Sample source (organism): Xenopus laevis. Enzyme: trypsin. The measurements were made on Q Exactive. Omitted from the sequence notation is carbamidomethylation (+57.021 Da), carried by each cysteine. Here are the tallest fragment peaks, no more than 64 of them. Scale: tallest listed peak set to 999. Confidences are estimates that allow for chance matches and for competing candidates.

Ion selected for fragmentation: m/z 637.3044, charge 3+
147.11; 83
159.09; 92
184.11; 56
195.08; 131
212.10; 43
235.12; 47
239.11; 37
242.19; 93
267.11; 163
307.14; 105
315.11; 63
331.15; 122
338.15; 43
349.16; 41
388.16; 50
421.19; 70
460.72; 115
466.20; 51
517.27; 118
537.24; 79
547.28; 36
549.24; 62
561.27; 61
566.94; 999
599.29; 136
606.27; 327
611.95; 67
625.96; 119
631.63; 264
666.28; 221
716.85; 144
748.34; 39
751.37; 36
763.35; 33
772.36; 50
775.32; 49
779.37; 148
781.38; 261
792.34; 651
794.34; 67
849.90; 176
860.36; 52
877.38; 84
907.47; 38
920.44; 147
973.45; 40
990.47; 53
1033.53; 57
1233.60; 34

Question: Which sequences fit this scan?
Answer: NPHEAQAELKWGQNCK
Chance of being right: 0.99

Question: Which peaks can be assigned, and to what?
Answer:
* 147.11 = y1
* 159.09 = immonium W
* 184.11 = a2
* 195.08 = b2-NH3
* 212.10 = b2
* 235.12 = PH internal
* 239.11 = HE-CO internal
* 242.19 = LK internal
* 267.11 = HE internal
* 307.14 = y2
* 331.15 = b3-H2O
* 338.15 = HEA internal
* 349.16 = b3
* 388.16 = y6-NH3++
* 421.19 = y3
* 460.72 = y7++
* 466.20 = HEAQ internal
* 517.27 = y8++
* 549.24 = b5
* 566.94 = y14+++
* 599.29 = y15+++
* 606.27 = y5
* 631.63 = prec-NH3+++
* 716.85 = y12++
* 748.34 = b7
* 772.36 = y13-H2O++
* 775.32 = y6-NH3
* 781.38 = y13++
* 792.34 = y6
* 849.90 = y14++
* 860.36 = b8-NH3
* 877.38 = b8
* 920.44 = y7
* 973.45 = b9-NH3
* 990.47 = b9
* 1033.53 = y8
* 1233.60 = y10